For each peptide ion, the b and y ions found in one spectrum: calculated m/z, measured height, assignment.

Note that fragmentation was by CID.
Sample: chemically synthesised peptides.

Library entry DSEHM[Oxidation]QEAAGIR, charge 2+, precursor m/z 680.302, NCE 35
345.224 174 y3
416.262 174 y4
469.168 261 b4
487.299 391 y5
514.751 999 y9(2+)
579.272 87 y10(2+)
616.203 391 b5
622.788 739 y11(2+)
744.262 608 b6
873.304 217 b7
891.435 521 y8
944.341 87 b8
1015.379 130 b9
1028.494 87 y9
1185.484 130 b11

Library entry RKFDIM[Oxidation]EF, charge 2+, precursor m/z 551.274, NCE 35
166.086 80 y1
285.203 40 b2
295.129 60 y2
330.695 10 b5(2+)
404.213 160 b6(2+)
432.272 60 b3
442.164 140 y3
468.734 999 b7(2+)
473.223 20 y7(2+)
547.299 40 b4
660.383 260 b5
670.275 10 y5
807.418 420 b6
817.344 20 y6
936.461 60 b7

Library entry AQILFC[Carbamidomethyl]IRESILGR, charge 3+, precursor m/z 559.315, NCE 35
200.103 110 b2
313.187 80 b3
345.224 10 y3
415.746 30 y7(2+)
426.271 30 b4
472.288 10 y8(2+)
501.781 20 b8(2+)
545.341 20 y5
552.303 60 y9(2+)
625.837 270 y10(2+)
674.383 10 y6
682.379 559 y11(2+)
738.921 999 y12(2+)